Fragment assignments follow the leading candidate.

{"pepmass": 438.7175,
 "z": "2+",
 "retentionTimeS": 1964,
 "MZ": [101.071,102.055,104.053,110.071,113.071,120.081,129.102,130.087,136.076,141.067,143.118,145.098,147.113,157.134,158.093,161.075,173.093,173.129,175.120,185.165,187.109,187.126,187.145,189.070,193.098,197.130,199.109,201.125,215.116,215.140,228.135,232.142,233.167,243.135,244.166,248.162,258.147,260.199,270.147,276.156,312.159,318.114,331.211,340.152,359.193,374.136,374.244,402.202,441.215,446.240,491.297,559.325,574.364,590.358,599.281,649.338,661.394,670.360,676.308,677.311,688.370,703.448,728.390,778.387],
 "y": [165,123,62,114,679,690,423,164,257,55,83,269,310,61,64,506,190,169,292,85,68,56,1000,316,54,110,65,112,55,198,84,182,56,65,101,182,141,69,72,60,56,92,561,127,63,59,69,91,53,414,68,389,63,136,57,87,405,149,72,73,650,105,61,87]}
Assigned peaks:
175.120: y1
232.142: y2
331.211: y3
446.240: y4
559.325: y5
688.370: y6
189.070: b2
318.114: b3
158.093: y1-NH3
215.116: y2-NH3
670.360: y6-H2O
161.075: a2
102.055: imm(E)
104.053: imm(M)
Possible sequences: {"GMELDVGR": "confident, 99%"}
Elemental formula: C35H61N11O13S | Bonds covered: 6 of 7 | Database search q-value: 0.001 | Observed mass: 875.420 Da

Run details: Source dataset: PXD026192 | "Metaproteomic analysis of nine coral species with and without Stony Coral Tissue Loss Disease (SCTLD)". Recorded for this sample: organism: Colpophyllia natans; material: coral nubbin (tissue with skeleton). The peptides result from digestion with trypsin. The experiment used Orbitrap Fusion Lumos as its mass spectrometer.